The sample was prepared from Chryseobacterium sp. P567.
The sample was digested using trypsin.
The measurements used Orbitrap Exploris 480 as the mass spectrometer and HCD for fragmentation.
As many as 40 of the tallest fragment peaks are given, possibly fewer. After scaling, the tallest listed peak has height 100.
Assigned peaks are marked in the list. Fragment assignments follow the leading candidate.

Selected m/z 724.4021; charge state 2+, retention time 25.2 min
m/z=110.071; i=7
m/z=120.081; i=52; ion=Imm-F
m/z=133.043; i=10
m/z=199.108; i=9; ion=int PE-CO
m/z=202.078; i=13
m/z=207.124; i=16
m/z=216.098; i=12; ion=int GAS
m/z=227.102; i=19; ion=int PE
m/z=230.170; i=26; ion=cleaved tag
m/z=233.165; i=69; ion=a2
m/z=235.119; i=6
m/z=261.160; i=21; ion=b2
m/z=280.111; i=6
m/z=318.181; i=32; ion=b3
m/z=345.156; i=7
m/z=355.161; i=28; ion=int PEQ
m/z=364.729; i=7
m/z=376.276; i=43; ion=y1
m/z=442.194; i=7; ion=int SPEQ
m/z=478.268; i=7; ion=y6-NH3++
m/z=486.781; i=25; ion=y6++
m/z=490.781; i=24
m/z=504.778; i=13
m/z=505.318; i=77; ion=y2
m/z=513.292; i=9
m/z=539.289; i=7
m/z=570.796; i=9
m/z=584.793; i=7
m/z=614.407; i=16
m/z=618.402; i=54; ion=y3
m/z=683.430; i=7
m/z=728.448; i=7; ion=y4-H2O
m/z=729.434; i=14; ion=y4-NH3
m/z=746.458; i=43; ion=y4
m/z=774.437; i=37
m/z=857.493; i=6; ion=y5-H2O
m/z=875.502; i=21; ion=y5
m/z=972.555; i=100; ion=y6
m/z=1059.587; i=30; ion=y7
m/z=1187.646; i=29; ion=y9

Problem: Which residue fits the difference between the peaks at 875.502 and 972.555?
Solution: With a residue mass of 97.053, proline (P) matches the gap of 97.053.

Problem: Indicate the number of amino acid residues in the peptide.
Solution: The peptide has 11 residues.

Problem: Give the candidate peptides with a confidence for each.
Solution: FIGASPEQIEK(+229.16)
P(correct): 99%